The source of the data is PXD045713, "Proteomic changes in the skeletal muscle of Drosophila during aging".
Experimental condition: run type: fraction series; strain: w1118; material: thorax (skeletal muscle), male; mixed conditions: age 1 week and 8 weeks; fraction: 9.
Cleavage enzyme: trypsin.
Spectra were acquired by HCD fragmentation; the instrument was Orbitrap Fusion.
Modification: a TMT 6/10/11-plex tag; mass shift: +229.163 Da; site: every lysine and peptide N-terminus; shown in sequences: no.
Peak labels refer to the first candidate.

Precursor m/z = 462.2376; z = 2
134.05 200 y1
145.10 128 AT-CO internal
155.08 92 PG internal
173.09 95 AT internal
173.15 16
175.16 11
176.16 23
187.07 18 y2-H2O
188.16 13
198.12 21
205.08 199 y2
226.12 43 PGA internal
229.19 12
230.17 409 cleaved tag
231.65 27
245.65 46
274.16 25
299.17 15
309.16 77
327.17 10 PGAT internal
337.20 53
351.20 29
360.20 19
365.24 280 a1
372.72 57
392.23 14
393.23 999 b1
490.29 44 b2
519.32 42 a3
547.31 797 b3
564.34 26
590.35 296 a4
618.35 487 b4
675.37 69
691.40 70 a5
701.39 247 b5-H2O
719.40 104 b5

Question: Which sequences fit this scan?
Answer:
1. YPGATAD (prob. 0.99)

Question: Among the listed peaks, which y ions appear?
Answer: y1 and y2.